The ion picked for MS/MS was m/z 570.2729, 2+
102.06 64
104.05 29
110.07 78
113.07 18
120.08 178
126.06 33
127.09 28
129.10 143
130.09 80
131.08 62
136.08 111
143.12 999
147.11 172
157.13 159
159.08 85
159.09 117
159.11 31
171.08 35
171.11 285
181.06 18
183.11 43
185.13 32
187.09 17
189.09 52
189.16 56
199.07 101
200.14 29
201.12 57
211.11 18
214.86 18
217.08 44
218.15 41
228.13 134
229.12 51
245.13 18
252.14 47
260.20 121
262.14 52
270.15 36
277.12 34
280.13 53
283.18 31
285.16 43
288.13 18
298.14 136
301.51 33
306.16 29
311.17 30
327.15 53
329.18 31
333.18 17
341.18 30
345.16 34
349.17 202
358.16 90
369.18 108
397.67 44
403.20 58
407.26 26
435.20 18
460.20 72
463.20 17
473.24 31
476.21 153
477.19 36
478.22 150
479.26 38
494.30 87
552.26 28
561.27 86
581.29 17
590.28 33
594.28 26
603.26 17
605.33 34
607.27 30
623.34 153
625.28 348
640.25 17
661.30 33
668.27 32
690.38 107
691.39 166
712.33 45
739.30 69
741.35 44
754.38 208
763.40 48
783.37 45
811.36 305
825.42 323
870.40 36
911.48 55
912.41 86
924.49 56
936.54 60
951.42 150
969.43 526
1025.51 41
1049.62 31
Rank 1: GLGTWFESDK, high
Precursor mass error: +1.5 ppm | Matched intensity: 57% | Bonds covered: 8 of 9 | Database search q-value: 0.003 | Protein's organism: Gallus gallus | Measured neutral mass: 1138.531 Da | Stretches of unproven order: G1-L2
What each peak is:
- y1, 147.11
- y2, 262.14
- y3, 349.17
- y4, 478.22
- y5, 625.28
- y6, 811.36
- y7, 912.41
- y8, 969.43
- b2, 171.11
- b3, 228.13
- b4, 329.18
- y1-H2O, 129.10
- y1-NH3, 130.09
- y4-H2O, 460.20
- y5-H2O, 607.27
- y6-NH3²⁺, 397.67
- y8-H2O, 951.42
- y8-H2O²⁺, 476.21
- b4-H2O, 311.17
- a2, 143.12
- a3, 200.14
- p-H2O²⁺, 561.27
- internal GT-CO, 131.08
- internal GT, 159.08
- internal ES-CO, 189.09
- internal ES-H2O, 199.07
- internal ES, 217.08
- internal FE, 277.12
- internal TW, 288.13
- internal GTW-H2O, 327.15
- internal GTW, 345.16
- internal WFE, 463.20
- imm E, 102.06
- imm F, 120.08
- imm W, 159.09

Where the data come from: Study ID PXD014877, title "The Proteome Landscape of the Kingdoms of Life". The proteins underwent trypsin digestion. Fragmentation was carried out by HCD, with Q Exactive as the instrument.